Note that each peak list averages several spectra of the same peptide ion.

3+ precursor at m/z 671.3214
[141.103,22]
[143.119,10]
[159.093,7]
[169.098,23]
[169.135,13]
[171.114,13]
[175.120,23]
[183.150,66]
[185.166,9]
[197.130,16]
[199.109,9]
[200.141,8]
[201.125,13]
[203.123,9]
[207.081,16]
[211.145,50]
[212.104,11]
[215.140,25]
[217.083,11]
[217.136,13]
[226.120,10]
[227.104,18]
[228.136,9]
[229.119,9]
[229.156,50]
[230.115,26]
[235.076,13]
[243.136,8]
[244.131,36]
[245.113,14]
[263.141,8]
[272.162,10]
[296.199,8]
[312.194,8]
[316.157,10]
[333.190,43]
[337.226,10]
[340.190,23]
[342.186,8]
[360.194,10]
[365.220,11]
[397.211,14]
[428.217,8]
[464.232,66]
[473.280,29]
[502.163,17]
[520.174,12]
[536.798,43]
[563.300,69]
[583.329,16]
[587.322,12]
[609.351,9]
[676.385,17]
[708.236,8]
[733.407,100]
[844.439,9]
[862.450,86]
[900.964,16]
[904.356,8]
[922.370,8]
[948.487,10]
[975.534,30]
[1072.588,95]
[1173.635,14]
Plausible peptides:
1. SIDTSM(ox)GMTPLEGLVMGTR: 70%
2. SIDTSMGM(ox)TPLEGLVMGTR: 25%
The doubt is over which residue is modified.
Labelled peaks (first sequence): 143.119 (int(GL-CO)); 171.114 (int(GL)); 175.120 (y1); 183.150 (int(PL-CO)); 199.109 (int(TP)); 201.125 (b2); 207.081 (int(SM(ox)-CO)); 211.145 (int(PL)); 215.140 (int(LE-CO)); 217.083 (int(DT)); 229.119 (int(ID)); 235.076 (int(SM(ox))); 243.136 (int(LE)); 312.194 (int(TPL)); 333.190 (y3); 340.190 (int(PLE)); 397.211 (int(PLEG)); 464.232 (y4); 536.798 (y10^2); 563.300 (y5); 587.322 (y11^2); 676.385 (y6); 733.407 (y7); 844.439 (y8-H2O); 862.450 (y8); 922.370 (b9-H2O); 975.534 (y9); 1072.588 (y10); 1173.635 (y11)

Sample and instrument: Species: Escherichia coli. Note that fragmentation was by HCD.